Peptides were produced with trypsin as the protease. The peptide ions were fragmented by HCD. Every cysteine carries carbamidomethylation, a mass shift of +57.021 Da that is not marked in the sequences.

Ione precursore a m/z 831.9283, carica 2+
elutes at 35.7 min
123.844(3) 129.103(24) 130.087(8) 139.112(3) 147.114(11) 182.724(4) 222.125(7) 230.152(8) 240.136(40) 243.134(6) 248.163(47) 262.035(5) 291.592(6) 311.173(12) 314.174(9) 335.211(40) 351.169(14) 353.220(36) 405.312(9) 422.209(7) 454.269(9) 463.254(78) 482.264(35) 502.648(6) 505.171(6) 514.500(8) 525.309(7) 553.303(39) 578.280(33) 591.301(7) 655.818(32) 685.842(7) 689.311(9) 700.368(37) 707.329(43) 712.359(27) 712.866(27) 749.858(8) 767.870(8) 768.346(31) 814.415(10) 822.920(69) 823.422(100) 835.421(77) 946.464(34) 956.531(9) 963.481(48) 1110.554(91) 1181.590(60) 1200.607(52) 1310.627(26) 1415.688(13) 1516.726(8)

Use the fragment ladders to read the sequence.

Neutral precursor mass: 1661.842 Da, from m/z 831.9283 at charge 2+.

y ladder from the C-terminus, baseline water + proton = 19.018:
y1 147.114: +128.096 = K
y2 248.163: +101.049 = T
y4 463.254: +215.091 = a gap, perhaps N + T, or Q + S
y5 578.280: +115.026 = D
y6 707.329: +129.049 = E
y7 835.421: +128.092 = K
y8 963.481: +128.060 = Q
y9 1110.554: +147.073 = F
y10 1181.590: +71.036 = A
y11 1310.627: +129.037 = E
Last y ion to whole peptide (MH+): 352.22 = an unread stretch

b ladder, read from the N-terminal end, beginning with a proton (1.007):
b 240.136: +239.129 = an unread stretch
b 353.220: +113.084 = L/I
b 482.264: +129.044 = E
b 553.303: +71.039 = A
b 700.368: +147.065 = F
b 956.531: +256.163 = a gap, perhaps K + Q
b 1200.607: +244.076 = a gap, perhaps D + E, or M(+15.99) + P
b 1415.688: +215.081 = a gap, perhaps N + T, or Q + S
b 1516.726: +101.038 = T
Mass difference, last b ion to MH+ minus H2O: 128.11 = K

Sequence with mass gaps: [239.129 Da]LEAFQKED[215.081 Da]TK. Leu and Ile weigh the same, so both are written L.

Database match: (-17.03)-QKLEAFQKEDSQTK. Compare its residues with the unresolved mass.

239.129: (-17.03)-QK, 239.127 by calculation
215.081: SQ, 215.091 by calculation
Peptide mass: 1661.826 Da (calculated).

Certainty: firm
Assigned peaks: 823.422 precursor-NH3^2, 1110.554 y9, 463.254 y4, 835.421 y7, 822.920 precursor-H2O^2, 1181.590 y10, 1200.607 b10, 963.481 y8, 248.163 y2, 707.329 y6, 335.211 b3-H2O, 240.136 b2, 553.303 b5, 700.368 b6, 353.220 b3, 482.264 b4, 946.464 y8-NH3, 578.280 y5, 655.818 y11^2, 712.866 y12^2 13C, 712.359 y12^2, 1310.627 y11, 129.103 y1-H2O, 1415.688 b12, 147.114 y1, 956.531 b8, 689.311 y6-H2O, 454.269 a4, 314.174 int(LEA), 130.087 y1-NH3, 230.152 y2-H2O, 1516.726 b13, 749.858 b13-H2O^2, 525.309 a5, 591.301 y10^2, 222.125 b2-H2O, 243.134 int(LE)